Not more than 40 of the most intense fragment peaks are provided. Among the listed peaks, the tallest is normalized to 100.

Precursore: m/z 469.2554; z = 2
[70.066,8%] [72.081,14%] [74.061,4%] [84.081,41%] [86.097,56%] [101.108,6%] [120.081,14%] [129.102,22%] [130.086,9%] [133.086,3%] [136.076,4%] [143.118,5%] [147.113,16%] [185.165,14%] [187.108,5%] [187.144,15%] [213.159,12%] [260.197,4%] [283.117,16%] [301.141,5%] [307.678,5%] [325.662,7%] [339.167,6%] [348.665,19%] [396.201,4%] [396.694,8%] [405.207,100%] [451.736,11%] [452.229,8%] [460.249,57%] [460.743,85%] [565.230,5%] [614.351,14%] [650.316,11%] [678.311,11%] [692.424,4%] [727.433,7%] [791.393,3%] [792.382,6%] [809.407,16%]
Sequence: not identified

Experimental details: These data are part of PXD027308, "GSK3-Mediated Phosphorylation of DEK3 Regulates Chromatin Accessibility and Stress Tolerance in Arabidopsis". Derived from Arabidopsis thaliana. Sample conditions: material: seedling nuclei; time: 10 days old; genotype: DEK3-GFP wild type; treatment: GFP immunoprecipitation; extract: anti-GFP pull-down of cross-linked nuclear extract. The protease used was trypsin. The fragmentation method was HCD, and the measurements were made on Q Exactive.